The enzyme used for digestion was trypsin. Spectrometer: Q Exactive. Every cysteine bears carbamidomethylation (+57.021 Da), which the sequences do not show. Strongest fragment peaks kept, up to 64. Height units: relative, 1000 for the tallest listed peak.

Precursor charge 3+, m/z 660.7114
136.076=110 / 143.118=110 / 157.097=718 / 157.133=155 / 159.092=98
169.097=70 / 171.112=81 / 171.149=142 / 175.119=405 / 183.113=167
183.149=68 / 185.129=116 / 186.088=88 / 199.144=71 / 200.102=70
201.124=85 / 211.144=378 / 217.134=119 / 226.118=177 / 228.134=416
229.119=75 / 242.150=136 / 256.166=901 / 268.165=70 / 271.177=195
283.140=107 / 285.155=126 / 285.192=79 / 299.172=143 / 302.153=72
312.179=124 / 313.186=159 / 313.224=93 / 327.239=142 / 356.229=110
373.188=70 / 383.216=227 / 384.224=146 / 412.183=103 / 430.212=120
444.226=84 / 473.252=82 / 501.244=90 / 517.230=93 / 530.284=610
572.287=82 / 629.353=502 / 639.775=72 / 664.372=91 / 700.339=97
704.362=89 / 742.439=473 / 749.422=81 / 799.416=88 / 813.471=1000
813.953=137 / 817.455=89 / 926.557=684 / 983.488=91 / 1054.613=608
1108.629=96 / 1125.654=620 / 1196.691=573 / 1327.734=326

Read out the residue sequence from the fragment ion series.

The precursor's neutral mass is 1979.112 Da, given m/z 660.7114 and charge 3+.

Start at 19.018 (water plus a proton) and follow the y series from the C-terminus:
y1 175.119: +156.101 = R
y2 312.179: +137.060 = H
y3 383.216: +71.037 = A
y4 530.284: +147.068 = F
y5 629.353: +99.069 = V
y6 742.439: +113.086 = L/I
y7 813.471: +71.032 = A
y8 926.557: +113.086 = L/I
y9 1054.613: +128.056 = Q
y10 1125.654: +71.041 = A
y11 1196.691: +71.037 = A
y12 1327.734: +131.043 = M
From: last y ion; to: whole peptide (MH+); difference: 652.39 = a gap of unknown composition

Reading the b ions from the N-terminus, with a proton (1.007) as the start:
b ion 157.097: +156.090 = possibly R, or G + V
b ion 256.166: +99.069 = V

Across the two ladders, b 256.166 to the complement of y 1327.734: 397.23 = a gap of unknown composition

From these steps alone: (156.090 Da)V(397.23 Da)MAAQLALVFAHR. Any L could be I.

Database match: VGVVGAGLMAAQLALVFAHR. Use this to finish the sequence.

156.090 = VG (calculated 156.090)
397.23 = VGAGL (calculated 397.233)
Calculated mass 1979.114 Da; observed 1979.112 Da.

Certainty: very high
Annotation:
ion	m/z
internal GL-CO	143.118
b2	157.097
internal LA-CO	157.133
internal GL	171.112
internal VV-CO	171.149
y1	175.119
internal LA	185.129
internal GAG	186.088
internal VV	199.144
internal AQ	200.102
internal VGA	228.134
internal QL	242.150
b3	256.166
internal VGAG	285.155
internal GAGL	299.172
internal GLM	302.153
y2	312.179
internal AQL	313.186
internal AGLM	373.188
y3	383.216
internal AAQL	384.224
y4	530.284
y5	629.353
y12²⁺	664.372
y6	742.439
y14²⁺	749.422
y7	813.471
y8	926.557
y9	1054.613
y10-NH3	1108.629
y10	1125.654
y11	1196.691
y12	1327.734